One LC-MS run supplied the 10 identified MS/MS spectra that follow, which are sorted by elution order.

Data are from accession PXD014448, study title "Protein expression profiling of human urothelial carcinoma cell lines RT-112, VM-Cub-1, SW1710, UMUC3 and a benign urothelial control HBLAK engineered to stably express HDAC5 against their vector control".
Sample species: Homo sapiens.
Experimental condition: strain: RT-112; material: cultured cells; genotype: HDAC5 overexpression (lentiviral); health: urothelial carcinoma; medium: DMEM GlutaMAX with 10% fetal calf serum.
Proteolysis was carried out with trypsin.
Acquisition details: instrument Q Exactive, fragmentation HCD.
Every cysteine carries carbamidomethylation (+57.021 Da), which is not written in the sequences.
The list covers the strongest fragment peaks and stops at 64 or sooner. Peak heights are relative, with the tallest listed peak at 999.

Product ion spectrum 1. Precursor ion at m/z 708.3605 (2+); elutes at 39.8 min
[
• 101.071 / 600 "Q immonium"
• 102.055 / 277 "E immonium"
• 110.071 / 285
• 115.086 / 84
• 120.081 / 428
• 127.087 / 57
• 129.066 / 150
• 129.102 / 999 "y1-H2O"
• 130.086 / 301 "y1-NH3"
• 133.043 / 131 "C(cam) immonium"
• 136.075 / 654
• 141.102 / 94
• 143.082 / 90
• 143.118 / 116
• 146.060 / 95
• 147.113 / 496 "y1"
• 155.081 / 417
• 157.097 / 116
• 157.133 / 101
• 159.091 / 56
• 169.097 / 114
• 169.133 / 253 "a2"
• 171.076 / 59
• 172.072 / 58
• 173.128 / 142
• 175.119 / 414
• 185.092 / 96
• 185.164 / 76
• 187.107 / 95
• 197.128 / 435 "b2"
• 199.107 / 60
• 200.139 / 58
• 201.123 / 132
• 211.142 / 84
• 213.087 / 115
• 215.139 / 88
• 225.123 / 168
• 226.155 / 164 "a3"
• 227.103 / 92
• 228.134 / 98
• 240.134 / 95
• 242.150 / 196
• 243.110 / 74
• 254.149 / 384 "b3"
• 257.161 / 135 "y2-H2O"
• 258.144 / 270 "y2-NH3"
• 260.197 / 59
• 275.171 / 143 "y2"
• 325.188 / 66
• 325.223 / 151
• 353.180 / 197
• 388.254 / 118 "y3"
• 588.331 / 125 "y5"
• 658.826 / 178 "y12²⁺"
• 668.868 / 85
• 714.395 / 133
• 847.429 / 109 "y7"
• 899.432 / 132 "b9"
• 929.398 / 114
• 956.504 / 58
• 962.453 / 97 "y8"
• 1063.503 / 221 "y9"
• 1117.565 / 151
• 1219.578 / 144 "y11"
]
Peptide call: VPGVTDCVAEIQK
Conf.: almost certain, 99%
Precursor neutral mass: 1414.706 Da

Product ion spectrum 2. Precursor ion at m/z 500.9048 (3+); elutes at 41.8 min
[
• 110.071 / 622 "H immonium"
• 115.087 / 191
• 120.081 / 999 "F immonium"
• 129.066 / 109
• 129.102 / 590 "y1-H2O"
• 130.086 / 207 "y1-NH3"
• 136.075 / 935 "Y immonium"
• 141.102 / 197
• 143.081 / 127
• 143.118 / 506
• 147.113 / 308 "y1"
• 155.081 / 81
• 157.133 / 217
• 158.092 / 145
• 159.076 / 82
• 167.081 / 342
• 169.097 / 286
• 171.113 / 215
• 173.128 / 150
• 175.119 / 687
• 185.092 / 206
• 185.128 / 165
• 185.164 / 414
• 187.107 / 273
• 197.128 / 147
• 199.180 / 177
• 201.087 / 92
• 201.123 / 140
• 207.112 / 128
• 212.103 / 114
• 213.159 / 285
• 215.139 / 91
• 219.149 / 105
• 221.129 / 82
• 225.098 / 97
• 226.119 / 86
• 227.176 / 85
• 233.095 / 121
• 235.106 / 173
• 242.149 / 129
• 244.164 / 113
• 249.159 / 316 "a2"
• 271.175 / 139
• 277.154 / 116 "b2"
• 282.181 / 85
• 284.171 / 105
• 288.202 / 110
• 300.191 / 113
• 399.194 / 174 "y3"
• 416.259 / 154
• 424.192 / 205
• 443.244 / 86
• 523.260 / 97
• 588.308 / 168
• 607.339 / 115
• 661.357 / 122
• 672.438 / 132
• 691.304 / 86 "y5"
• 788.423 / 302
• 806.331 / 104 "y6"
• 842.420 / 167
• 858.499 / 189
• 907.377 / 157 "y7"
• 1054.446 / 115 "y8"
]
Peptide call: LYAVFTDYEHDK
Conf.: almost certain, 99%
Precursor neutral mass: 1499.693 Da

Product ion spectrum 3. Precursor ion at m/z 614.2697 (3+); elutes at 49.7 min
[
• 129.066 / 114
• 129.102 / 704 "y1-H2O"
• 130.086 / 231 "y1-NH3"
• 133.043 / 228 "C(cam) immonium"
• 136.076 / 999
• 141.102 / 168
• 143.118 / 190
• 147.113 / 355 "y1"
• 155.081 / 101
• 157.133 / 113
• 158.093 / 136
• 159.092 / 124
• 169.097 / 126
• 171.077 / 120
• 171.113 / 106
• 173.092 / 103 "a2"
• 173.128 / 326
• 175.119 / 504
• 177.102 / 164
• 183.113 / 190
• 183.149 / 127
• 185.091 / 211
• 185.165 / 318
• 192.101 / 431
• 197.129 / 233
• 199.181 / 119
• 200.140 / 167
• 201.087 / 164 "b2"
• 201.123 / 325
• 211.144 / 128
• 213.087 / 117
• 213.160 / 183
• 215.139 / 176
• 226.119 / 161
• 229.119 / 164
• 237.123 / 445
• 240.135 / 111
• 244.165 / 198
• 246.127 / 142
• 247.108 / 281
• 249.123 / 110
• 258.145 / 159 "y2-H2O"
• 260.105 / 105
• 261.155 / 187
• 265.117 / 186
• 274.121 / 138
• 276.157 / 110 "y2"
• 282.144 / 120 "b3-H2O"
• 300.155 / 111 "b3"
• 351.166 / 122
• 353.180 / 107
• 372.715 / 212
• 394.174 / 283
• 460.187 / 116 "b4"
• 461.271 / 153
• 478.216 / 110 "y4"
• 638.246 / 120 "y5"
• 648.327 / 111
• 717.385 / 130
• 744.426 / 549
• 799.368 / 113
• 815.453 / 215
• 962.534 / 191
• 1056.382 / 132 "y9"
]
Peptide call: EAVCIVLSDDTCSDEK
Conf.: highly likely, 90%
Precursor neutral mass: 1839.787 Da

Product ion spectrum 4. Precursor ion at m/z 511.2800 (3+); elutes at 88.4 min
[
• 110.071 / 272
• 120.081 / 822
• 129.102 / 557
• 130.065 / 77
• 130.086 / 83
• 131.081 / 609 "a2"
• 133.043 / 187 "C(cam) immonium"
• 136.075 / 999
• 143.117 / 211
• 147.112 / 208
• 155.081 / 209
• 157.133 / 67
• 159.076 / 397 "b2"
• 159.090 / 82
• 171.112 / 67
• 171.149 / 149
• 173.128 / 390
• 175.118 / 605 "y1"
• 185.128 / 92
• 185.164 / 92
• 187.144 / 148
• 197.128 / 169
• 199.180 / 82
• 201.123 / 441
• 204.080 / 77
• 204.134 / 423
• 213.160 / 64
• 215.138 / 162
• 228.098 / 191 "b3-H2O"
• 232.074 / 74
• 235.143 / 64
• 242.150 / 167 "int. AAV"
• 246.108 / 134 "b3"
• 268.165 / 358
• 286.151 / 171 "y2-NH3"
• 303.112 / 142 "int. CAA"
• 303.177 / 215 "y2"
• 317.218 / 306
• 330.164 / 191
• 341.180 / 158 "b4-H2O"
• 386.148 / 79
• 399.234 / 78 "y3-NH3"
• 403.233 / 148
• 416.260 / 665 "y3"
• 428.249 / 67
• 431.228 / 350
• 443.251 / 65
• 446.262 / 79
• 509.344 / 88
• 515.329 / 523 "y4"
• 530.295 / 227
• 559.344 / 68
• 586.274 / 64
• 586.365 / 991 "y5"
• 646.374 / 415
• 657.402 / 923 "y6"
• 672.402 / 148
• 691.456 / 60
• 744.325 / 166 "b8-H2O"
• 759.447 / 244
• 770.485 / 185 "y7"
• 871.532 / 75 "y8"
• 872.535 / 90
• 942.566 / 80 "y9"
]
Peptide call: SASLCAATLAAVLQR
Conf.: almost certain, 99%
Precursor neutral mass: 1530.818 Da
Likely also present: KIPGIYVLSLEIGK (3+), giving y1 147.112, y2 204.134, y3 317.218, y4 446.262, b5 509.344, y5 559.344, y6 646.374, b6 672.402

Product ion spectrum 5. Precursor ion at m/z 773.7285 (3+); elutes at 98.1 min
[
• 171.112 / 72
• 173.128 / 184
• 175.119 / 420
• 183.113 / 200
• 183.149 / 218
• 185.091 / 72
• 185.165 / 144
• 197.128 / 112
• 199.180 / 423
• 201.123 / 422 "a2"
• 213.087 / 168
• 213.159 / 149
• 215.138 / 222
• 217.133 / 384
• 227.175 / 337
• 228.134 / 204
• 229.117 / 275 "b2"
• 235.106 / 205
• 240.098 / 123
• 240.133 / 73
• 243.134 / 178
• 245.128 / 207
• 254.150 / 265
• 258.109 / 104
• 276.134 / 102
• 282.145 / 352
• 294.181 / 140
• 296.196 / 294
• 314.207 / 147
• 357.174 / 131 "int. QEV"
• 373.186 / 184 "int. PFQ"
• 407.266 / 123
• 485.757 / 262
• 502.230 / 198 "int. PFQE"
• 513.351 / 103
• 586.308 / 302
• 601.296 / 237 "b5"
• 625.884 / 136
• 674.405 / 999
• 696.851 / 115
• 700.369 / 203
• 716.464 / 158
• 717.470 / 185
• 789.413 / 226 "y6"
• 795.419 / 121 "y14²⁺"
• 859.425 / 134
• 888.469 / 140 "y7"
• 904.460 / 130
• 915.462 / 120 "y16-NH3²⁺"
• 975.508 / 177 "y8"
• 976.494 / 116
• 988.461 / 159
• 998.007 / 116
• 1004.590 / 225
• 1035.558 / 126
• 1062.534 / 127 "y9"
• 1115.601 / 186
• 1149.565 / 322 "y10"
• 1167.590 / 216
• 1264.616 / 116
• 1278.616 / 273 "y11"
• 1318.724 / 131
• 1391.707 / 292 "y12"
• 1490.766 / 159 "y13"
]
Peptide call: LDPFQEVVLESSSVDELREK
Conf.: almost certain, 99%
Precursor neutral mass: 2318.164 Da

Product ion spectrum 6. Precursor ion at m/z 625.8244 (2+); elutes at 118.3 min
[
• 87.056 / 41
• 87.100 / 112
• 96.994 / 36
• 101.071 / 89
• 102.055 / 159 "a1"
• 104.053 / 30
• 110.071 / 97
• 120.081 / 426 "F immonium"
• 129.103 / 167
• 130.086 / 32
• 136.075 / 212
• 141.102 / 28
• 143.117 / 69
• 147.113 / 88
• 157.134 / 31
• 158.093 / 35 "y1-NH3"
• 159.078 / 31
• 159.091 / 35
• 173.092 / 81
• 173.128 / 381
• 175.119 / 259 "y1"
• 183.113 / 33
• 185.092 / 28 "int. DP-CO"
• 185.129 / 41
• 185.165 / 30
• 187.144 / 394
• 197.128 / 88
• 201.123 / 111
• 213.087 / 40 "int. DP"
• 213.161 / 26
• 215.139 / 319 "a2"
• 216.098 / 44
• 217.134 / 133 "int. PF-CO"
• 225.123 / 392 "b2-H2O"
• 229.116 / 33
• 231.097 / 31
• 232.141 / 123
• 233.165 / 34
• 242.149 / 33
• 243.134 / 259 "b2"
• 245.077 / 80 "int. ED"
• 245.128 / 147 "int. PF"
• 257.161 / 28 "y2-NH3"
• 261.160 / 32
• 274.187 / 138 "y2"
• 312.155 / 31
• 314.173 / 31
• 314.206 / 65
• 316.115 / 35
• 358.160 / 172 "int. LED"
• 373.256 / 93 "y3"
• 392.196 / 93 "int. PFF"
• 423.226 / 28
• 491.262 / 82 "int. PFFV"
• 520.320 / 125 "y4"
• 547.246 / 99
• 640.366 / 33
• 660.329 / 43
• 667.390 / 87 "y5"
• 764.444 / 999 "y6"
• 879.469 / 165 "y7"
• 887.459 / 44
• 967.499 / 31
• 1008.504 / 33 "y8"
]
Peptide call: (ac)-SLEDPFFVVR
Conf.: almost certain, 99%
Precursor neutral mass: 1249.634 Da

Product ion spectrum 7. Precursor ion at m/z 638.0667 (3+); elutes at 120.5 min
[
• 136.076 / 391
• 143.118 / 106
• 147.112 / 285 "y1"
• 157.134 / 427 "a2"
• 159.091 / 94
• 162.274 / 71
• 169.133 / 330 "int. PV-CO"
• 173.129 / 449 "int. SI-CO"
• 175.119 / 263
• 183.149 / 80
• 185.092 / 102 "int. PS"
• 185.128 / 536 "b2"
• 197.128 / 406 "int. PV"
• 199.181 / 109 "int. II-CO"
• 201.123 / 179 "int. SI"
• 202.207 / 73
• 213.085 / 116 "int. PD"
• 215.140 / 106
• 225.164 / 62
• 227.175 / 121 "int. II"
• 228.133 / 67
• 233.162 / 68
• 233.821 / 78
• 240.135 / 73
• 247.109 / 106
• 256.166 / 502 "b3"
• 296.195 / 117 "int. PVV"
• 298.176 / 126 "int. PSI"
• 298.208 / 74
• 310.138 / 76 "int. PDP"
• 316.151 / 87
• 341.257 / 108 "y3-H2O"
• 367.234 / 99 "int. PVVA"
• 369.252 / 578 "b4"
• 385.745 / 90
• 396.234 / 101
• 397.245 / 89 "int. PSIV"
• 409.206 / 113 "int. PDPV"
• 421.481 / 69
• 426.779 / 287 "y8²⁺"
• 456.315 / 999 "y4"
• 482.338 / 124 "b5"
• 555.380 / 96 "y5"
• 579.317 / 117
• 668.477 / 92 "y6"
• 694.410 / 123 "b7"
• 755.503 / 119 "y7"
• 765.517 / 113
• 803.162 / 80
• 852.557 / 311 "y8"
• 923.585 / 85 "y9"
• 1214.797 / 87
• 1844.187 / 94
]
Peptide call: LAAIIPDPVVAPSIVPVLK
Conf.: almost certain, 99%
Precursor neutral mass: 1911.178 Da

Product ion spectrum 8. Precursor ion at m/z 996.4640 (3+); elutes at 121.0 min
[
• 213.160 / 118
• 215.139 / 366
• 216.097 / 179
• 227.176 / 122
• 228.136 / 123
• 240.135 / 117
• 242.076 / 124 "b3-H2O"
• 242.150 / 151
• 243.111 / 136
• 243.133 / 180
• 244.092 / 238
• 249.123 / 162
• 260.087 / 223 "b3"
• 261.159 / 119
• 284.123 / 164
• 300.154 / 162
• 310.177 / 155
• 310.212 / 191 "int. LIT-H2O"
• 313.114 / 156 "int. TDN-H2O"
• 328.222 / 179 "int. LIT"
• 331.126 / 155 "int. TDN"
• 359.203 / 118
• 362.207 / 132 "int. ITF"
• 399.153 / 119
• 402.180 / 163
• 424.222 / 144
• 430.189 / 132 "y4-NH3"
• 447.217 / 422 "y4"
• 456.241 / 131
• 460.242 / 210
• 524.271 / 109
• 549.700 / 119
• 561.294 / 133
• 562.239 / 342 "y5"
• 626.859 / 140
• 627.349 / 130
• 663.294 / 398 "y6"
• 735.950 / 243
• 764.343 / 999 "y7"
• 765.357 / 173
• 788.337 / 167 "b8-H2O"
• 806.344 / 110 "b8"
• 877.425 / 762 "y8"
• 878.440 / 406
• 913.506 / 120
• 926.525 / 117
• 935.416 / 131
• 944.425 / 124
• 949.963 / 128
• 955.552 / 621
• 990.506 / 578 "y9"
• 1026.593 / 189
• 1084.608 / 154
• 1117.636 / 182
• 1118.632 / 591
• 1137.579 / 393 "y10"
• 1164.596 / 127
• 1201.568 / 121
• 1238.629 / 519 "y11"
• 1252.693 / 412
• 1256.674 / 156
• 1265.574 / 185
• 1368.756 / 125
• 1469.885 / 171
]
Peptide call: DGSVSCSLQGENECLITFLITTDNEGK
Conf.: highly likely, 90%
Precursor neutral mass: 2986.370 Da

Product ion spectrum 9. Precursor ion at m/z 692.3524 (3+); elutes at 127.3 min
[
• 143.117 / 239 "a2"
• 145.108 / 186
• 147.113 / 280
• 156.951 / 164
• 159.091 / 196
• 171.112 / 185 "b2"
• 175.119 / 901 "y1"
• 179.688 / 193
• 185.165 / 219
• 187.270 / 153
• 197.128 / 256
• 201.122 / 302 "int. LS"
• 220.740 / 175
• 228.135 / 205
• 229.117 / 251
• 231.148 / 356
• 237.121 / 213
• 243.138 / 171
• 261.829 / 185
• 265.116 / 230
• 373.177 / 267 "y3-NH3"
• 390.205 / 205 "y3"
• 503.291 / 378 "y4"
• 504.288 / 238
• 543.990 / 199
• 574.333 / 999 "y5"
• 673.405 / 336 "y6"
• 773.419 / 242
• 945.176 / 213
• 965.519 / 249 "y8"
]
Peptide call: GLFVCCLFLEYVALSQR
Conf.: highly likely, 90%
Precursor neutral mass: 2074.035 Da

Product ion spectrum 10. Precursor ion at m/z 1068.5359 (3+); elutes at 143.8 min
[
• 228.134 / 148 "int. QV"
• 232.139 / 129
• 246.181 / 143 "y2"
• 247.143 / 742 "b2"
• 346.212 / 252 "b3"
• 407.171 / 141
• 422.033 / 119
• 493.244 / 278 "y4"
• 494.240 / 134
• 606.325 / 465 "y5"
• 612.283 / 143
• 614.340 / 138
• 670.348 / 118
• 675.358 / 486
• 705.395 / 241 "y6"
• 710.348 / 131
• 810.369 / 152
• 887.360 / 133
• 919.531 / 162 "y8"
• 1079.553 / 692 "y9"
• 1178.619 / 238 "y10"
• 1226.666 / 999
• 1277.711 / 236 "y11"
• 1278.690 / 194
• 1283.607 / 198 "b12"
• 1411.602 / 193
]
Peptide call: FVVAAGENMHQVADGSVDVVVCTLVLCSVK
Conf.: highly likely, 90%
Precursor neutral mass: 3202.586 Da